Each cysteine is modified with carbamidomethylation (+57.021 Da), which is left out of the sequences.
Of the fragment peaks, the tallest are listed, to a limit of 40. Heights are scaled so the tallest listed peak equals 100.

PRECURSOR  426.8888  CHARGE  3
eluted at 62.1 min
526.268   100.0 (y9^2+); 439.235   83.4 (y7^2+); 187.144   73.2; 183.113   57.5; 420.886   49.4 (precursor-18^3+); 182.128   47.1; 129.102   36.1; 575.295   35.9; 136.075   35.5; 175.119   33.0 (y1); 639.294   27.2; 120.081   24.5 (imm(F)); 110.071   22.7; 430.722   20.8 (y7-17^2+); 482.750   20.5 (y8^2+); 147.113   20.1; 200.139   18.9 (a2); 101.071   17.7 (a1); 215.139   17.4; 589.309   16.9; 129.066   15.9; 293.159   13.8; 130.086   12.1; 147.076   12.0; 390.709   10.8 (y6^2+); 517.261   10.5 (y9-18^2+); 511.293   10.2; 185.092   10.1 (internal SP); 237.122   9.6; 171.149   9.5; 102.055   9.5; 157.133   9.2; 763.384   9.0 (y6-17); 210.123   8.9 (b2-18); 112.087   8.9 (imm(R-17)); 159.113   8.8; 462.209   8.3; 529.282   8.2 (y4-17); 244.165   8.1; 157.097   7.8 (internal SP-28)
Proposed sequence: QVSSPSFTNRR (confidence 99%)
Calculated monoisotopic mass: 1277.6476 Da
Precursor error: -2.4 ppm
Intensity explained: 46%
Cleavages seen: 5 of 10
Protein: Leucine zipper protein 1 (LUZP1, Q86V48)
Species: Homo sapiens
Measured neutral mass: 1277.645 Da

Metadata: The specimen is from Homo sapiens. Sample conditions: material: cell line; strain: TYKNUCP. Digestion was done with trypsin. Acquired with HCD fragmentation.